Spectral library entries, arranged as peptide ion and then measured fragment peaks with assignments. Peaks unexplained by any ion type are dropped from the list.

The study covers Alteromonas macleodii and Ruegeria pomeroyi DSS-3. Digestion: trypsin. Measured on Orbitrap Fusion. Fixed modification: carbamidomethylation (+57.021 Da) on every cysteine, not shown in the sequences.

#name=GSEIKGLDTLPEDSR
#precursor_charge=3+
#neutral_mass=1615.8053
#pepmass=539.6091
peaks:
pico m/z 158.092, int. 3.6 (y1-NH3);
pico m/z 171.113, int. 5.0 (int. GL);
pico m/z 175.119, int. 10.9 (y1);
pico m/z 199.107, int. 5.7 (int. PE-CO);
pico m/z 217.082, int. 2.4 (int. SE);
pico m/z 227.101, int. 4.1 (int. PE);
pico m/z 245.124, int. 2.8 (y2-NH3);
pico m/z 256.092, int. 7.4 (b3-H2O);
pico m/z 258.144, int. 6.4 (b5++);
pico m/z 262.151, int. 61.5 (y2);
pico m/z 274.103, int. 8.2 (b3);
pico m/z 302.140, int. 41.3 (y5++);
pico m/z 342.129, int. 6.7 (int. PED);
pico m/z 369.177, int. 2.5 (b4-H2O);
pico m/z 377.178, int. 13.5 (y3);
pico m/z 387.187, int. 6.3 (b4);
pico m/z 414.234, int. 3.8 (int. KGLD);
pico m/z 497.273, int. 7.7 (b5-H2O);
pico m/z 506.220, int. 16.9 (y4);
pico m/z 585.261, int. 2.4 (y5-H2O);
pico m/z 586.247, int. 4.0 (y5-NH3);
pico m/z 603.273, int. 100.0 (y5);
pico m/z 685.387, int. 5.8 (b7);
pico m/z 800.414, int. 6.5 (b8);
pico m/z 883.450, int. 11.4 (b9-H2O);
pico m/z 901.463, int. 11.7 (b9)
Reliability: 95%

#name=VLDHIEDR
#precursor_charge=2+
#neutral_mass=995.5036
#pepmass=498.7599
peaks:
pico m/z 158.092, int. 14.5 (y1-NH3);
pico m/z 175.119, int. 100.0 (y1);
pico m/z 185.165, int. 73.6 (a2);
pico m/z 213.159, int. 28.7 (b2);
pico m/z 290.145, int. 36.3 (y2);
pico m/z 366.178, int. 19.0 (int. LDH);
pico m/z 383.677, int. 14.8 (y6-H2O++);
pico m/z 392.682, int. 47.7 (y6++);
pico m/z 419.189, int. 44.5 (y3);
pico m/z 440.220, int. 9.2 (y7-H2O++);
pico m/z 449.225, int. 41.5 (y7++);
pico m/z 465.246, int. 9.6 (b4);
pico m/z 479.261, int. 11.4 (int. LDHI);
pico m/z 532.272, int. 65.9 (y4);
pico m/z 669.330, int. 67.9 (y5);
pico m/z 784.357, int. 78.4 (y6);
pico m/z 897.450, int. 22.7 (y7)
Reliability: 99%